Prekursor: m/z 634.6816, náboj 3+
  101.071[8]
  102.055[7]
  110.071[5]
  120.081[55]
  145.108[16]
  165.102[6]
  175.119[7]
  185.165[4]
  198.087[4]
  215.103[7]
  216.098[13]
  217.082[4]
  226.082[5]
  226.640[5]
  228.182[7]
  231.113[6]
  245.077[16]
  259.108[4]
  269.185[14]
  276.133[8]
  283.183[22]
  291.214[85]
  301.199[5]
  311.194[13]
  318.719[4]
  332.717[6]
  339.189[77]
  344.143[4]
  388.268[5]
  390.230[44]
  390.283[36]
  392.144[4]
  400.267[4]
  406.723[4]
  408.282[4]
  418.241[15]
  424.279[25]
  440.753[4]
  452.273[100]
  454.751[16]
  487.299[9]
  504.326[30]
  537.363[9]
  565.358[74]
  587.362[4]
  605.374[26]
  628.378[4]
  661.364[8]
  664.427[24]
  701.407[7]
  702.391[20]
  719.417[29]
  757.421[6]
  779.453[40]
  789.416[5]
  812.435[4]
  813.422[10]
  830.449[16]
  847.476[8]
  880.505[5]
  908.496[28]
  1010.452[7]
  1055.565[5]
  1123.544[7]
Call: (itraq4)-GHILVDEFQNTNVK(itraq4) (near certain)
Modifications: an iTRAQ 4-plex tag on the N-terminus and an iTRAQ 4-plex tag on K14; Elemental formula: C79[13C]6H136N22[15N]2O25; Calculated mass: 1901.0250 Da; Share of listed intensity explained: 86%; Bond coverage: 12 of 13; Species: Mus musculus; Observed mass: 1901.023 Da
What each peak is:
mz,ion
101.07,immonium Q
102.06,immonium E
110.07,immonium H
120.08,immonium F
145.11,whole tag
198.09,NT-H2O internal
215.10,VD internal
216.10,NT internal
217.08,DE-CO internal
226.64,b3++
245.08,DE internal
276.13,FQ internal
283.18,b4++
291.21,y1
311.19,a2
332.72,b5++
339.19,b2
344.14,VDE internal
390.23,b6++
390.28,y2
392.14,DEF internal
424.28,a3
452.27,b3
454.75,b7++
487.30,y3-NH3
504.33,y3
537.36,a4
565.36,b4
587.36,y4-H2O
605.37,y4
664.43,b5
701.41,y5-H2O
702.39,y5-NH3
719.42,y5
779.45,b6
830.45,y6-NH3
847.48,y6
880.51,a7
908.50,b7
1055.57,b8

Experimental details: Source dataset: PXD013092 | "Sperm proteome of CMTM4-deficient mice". Source species: Mus musculus. The peptides come from proteins digested with trypsin. Recorded on Q Exactive.